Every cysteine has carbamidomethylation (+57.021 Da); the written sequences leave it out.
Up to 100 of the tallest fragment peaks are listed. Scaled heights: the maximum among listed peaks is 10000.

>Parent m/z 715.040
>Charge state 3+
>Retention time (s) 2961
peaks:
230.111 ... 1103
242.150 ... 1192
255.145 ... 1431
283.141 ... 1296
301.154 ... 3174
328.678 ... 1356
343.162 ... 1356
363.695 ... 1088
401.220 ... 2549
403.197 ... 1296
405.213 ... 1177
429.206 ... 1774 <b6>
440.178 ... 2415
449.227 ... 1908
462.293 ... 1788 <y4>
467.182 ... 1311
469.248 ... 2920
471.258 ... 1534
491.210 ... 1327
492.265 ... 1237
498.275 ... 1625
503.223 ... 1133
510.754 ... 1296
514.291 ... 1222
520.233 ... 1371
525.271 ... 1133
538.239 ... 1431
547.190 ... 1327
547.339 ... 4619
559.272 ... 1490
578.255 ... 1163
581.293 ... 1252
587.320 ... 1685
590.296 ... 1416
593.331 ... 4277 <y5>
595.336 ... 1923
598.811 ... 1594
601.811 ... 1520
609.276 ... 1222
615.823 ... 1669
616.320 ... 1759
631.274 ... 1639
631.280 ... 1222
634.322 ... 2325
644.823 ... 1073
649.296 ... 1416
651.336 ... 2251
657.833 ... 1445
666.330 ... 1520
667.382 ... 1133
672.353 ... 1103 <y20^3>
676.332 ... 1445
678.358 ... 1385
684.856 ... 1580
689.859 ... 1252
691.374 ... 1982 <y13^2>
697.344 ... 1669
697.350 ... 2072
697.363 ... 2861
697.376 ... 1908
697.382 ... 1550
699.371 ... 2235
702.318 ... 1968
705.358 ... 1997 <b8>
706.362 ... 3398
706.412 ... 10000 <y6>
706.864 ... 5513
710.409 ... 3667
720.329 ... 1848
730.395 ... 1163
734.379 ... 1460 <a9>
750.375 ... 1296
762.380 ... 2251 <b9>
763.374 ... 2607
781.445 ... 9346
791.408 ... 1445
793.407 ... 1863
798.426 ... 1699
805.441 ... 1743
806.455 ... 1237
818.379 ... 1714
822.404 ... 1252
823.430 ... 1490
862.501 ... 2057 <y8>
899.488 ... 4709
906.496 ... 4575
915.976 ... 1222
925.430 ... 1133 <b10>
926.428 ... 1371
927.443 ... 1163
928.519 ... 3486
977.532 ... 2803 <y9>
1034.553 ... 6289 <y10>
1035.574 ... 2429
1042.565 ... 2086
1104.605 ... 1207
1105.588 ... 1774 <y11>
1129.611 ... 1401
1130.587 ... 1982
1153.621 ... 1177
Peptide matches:
1) GAAASALYGYLAGN[Deamidated]GVLMITTK	confident
Modifications: deamidation on N14
Share of listed intensity explained: 20%
Backbone bonds with an ion: 12 of 21
Source protein: TonB-linked outer membrane protein, SusC/RagA family (SAMN02927916_3564, A0ABY0M307)
Position in protein: 230-251
Residues the ladder does not order: G1-A2, A3-A6, L7-Y8, G15-V16, I19-K22

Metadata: Source species: Flavobacterium sp. F52. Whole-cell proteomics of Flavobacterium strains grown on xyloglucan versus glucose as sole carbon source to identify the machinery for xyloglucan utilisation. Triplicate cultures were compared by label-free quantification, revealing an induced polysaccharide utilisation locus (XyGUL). Recorded for this sample: material: whole cells; medium: minimal A medium with glucose. The sample was digested using trypsin. Instrument of acquisition: Orbitrap Fusion.